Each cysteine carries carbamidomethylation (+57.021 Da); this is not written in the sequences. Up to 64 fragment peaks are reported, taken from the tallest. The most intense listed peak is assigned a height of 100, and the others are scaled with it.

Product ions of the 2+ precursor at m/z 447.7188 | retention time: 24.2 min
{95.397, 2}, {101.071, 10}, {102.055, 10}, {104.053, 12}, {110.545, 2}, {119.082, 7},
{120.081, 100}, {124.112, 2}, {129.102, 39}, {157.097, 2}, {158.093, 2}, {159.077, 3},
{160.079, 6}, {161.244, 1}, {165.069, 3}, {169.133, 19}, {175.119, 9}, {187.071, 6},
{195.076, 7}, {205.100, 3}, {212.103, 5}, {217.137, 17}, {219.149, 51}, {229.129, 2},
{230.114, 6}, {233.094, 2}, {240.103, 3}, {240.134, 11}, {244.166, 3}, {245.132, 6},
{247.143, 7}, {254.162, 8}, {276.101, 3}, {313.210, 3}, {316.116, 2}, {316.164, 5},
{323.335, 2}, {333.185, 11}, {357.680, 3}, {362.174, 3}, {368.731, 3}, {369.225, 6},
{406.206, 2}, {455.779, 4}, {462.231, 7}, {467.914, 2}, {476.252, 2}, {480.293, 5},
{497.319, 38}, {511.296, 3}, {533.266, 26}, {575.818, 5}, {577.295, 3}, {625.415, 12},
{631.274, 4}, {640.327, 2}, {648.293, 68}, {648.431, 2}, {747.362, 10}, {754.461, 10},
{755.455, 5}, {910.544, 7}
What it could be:
1) FVDAESAR (prob. 99%)
Chemical formula: C38H59N11O14
Calculated monoisotopic mass: 893.4243 Da
Share of listed intensity explained: 52%
Bonds covered: 6 of 7
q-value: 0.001
Source protein: Periplasmic tricarboxylate binding receptor (TctC) (tctC, Q1LHF5)
Organism: Cupriavidus metallidurans
Fragment ions: Imm-E = 102.055, Imm-F = 120.081, y1-NH3 = 158.093, int. SA = 159.077, y1 = 175.119, int. DA = 187.071, a2 = 219.149, y2-NH3 = 229.129, b2 = 247.143, int. DAE = 316.116, y3-NH3 = 316.164, y3 = 333.185, b3 = 362.174, y4 = 462.231, y5 = 533.266, b6-H2O = 631.274, y6 = 648.293, y7 = 747.362
Apparently also in the isolation window: IMTQM[Oxidation]QEGVEKPRPK (4+), giving y2 = 244.166, b2 = 245.132, y4 = 497.319, y5 = 625.415, y6 = 754.461, y8 = 910.544

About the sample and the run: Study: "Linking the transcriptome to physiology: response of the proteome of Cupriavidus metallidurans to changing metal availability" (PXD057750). The sample originates from Cupriavidus metallidurans CH34. The sample: medium: Tris-buffered mineral salt medium with sodium gluconate. Protease for the digest: trypsin. Mass spectrometer: Orbitrap Exploris 480. Fragmentation method: HCD.